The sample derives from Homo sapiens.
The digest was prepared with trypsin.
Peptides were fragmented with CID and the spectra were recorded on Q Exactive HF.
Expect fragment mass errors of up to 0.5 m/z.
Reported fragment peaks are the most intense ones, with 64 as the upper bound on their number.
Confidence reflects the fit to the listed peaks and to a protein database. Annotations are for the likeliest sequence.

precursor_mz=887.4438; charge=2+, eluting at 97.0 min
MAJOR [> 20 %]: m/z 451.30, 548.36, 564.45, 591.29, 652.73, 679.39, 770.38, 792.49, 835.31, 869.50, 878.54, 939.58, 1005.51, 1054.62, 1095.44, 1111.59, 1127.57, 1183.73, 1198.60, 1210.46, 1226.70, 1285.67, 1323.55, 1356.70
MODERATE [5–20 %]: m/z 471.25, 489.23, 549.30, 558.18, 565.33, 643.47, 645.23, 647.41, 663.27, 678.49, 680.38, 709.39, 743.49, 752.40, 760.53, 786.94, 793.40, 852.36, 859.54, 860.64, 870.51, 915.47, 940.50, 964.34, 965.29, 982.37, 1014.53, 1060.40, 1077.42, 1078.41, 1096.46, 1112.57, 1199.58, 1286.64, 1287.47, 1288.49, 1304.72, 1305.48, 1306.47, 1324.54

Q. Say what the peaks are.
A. 451.30 is y1 | 564.45 is y2 | 679.39 is y3 | 792.49 is y4 | 939.58 is y5 | 1054.62 is y6 | 1111.59 is y7 | 1198.60 is y8 | 1285.67 is y9 | 643.47 is y9++ | 1356.70 is y10 | 743.49 is y11++ | 786.94 is y12++ | 489.23 is b5 | 663.27 is b7 | 835.31 is b9 | 982.37 is b10 | 1095.44 is b11 | 1210.46 is b12 | 1323.55 is b13 | 471.25 is b5-H2O | 558.18 is b6-H2O | 645.23 is b7-H2O | 964.34 is b10-H2O | 1077.42 is b11-H2O | 1306.47 is b13-NH3 | 878.54 is precursor-H2O++ | 565.33 is y2 M+1 | 680.38 is y3 M+1 | 793.40 is y4 M+1 | 940.50 is y5 M+1 | 1096.46 is b11 M+1 | 1112.57 is y7 M+1 | 1199.58 is y8 M+1 | 1286.64 is y9 M+1 | 1324.54 is b13 M+1

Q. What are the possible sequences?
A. NSSEASSGDFLDLK(+304.21)
Assignment confidence: 99%